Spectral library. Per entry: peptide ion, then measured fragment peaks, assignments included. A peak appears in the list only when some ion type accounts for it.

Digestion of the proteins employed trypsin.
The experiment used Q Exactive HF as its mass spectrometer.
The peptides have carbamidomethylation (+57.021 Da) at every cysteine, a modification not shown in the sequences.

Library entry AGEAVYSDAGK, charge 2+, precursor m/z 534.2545
136.08 | 999 [Y immonium]
129.10 | 628 [y(1)-H2O]
640.29 | 616 [y(6)]
147.11 | 601 [y(1)]
102.05 | 575 [E immonium]
258.11 | 543 [b(3)]
275.17 | 307 [y(3)]
129.07 | 301 [b(2)]
477.23 | 295 [y(5)]
84.08 | 269 [K-NH3 immonium]
130.09 | 256 [y(1)-NH3]
204.14 | 190 [y(2)]
390.20 | 173 [y(4)]
84.05 | 140 [E-H2O immonium]
Estimated confidence: very strong, 99%

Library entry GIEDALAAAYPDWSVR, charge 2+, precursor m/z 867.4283
1135.55 | 999 [y(10)]
547.30 | 918 [y(4)]
1064.51 | 894 [y(9)]
136.08 | 702 [Y immonium]
993.48 | 637 [y(8)]
922.44 | 571 [y(7)]
759.38 | 557 [y(6)]
175.12 | 520 [y(1)]
215.14 | 506 [int(IE-CO)]
300.16 | 353 [b(3)]
1248.64 | 344 [y(11)]
143.12 | 328 [a(2)]
159.09 | 280 [W immonium]
171.11 | 272 [b(2)]
217.08 | 206 [int(ED-CO)]
243.13 | 206 [int(IE)]
245.08 | 189 [int(ED)]
486.22 | 177 [b(5)]
468.21 | 157 [b(5)-H2O]
185.13 | 156 [int(AL)]
316.11 | 156 [int(EDA)]
213.09 | 155 [int(PD)]
214.12 | 149 [int(AAA)]
159.08 | 149 [int(DA-CO)]
157.13 | 95 [int(AL-CO)]
1046.51 | 91 [y(9)-H2O]
225.12 | 89 [int(IE-H2O)]
187.07 | 89 [int(DA)]
298.10 | 88 [int(EDA-H2O)]
742.35 | 87 [y(6)-NH3]
Estimated confidence: very strong, 99%

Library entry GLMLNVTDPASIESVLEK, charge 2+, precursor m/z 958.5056
1072.59 | 999 [y(10)]
302.15 | 629 [b(3)]
1288.66 | 507 [y(12)]
171.11 | 341 [b(2)]
575.34 | 266 [y(5)]
147.11 | 251 [y(1)]
359.18 | 245 [int(MLN)]
704.39 | 231 [y(6)]
389.24 | 223 [y(3)]
611.32 | 217 [b(6)-NH3]
1187.62 | 213 [y(11)]
143.12 | 193 [a(2)]
512.25 | 185 [b(5)-NH3]
585.29 | 174 [int(PASIES)]
904.49 | 152 [y(8)]
258.14 | 126 [y(2)-H2O]
1387.71 | 108 [y(13)]
Estimated confidence: very strong, 99%

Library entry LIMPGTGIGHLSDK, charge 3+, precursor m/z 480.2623
199.18 | 999 [a(2)]
227.17 | 408 [b(2)]
104.05 | 365 [M immonium]
129.10 | 220 [y(1)-H2O]
541.28 | 214 [y(11)^2]
656.33 | 212 [y(6)]
147.11 | 211 [y(1)]
984.51 | 171 [y(10)]
201.12 | 170 [int(LS)]
155.08 | 165 [int(PG)]
349.17 | 155 [y(3)]
130.09 | 126 [y(1)-NH3]
110.07 | 122 [H immonium]
532.28 | 113 [y(11)-H2O^2]
826.44 | 110 [y(8)]
462.26 | 106 [y(4)]
262.14 | 87 [y(2)]
313.15 | 80 [int(PGTG)]
256.13 | 77 [int(PGT)]
927.49 | 71 [y(9)]
308.17 | 70 [int(IGH)]
127.09 | 70 [int(PG-CO)]
599.31 | 67 [y(5)]
183.11 | 66 [int(LS-H2O)]
195.09 | 64 [int(GH)]
1081.56 | 62 [y(11)]
238.12 | 50 [int(PGT-H2O)]
159.08 | 50 [int(GT)]
361.19 | 49 [y(11)^3]
455.25 | 47 [y(9)-H2O^2]
483.75 | 44 [y(10)-H2O^2]
966.49 | 41 [y(10)-H2O]
492.76 | 40 [y(10)^2]
Estimated confidence: very strong, 99%

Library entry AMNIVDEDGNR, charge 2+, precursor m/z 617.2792
86.10 | 999 [L/I immonium]
804.35 | 380 [y(7)]
317.13 | 322 [b(3)]
175.12 | 300 [y(1)]
175.09 | 285 [a(2)]
705.28 | 260 [y(6)]
346.18 | 249 [y(3)]
203.08 | 221 [b(2)]
590.25 | 216 [y(5)]
87.06 | 205 [N immonium]
1031.47 | 100 [y(9)]
104.05 | 99 [M immonium]
917.43 | 93 [y(8)]
102.06 | 82 [E immonium]
88.04 | 58 [D immonium]
Estimated confidence: very strong, 99%

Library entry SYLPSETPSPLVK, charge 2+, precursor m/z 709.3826
223.11 | 999 [a(2)]
136.08 | 836 [Y immonium]
251.10 | 698 [b(2)]
1054.58 | 491 [y(10)]
640.40 | 390 [y(6)]
456.32 | 284 [y(4)]
957.52 | 251 [y(9)]
527.79 | 215 [y(10)^2]
575.33 | 213 [y(11)-H2O^2]
185.09 | 171 [int(PS)]
741.45 | 156 [y(7)]
147.11 | 145 [y(1)]
129.10 | 144 [y(1)-H2O]
157.10 | 108 [int(PS-CO)]
415.18 | 105 [int(PSET)]
870.49 | 104 [y(8)]
211.14 | 93 [int(LP)]
395.23 | 90 [int(PSPL)]
183.15 | 85 [int(LP-CO)]
296.12 | 84 [int(PSE-H2O)]
494.30 | 83 [int(PSPLV)]
130.09 | 75 [y(1)-NH3]
314.13 | 74 [int(PSE)]
185.16 | 65 [int(LV-CO)]
246.18 | 58 [y(2)]
213.16 | 58 [int(LV)]
310.21 | 55 [int(PLV)]
518.79 | 48 [y(10)-H2O^2]
1036.57 | 47 [y(10)-H2O]
599.26 | 46 [int(PSETPS)]
167.08 | 46 [int(PS-H2O)]
Estimated confidence: very strong, 99%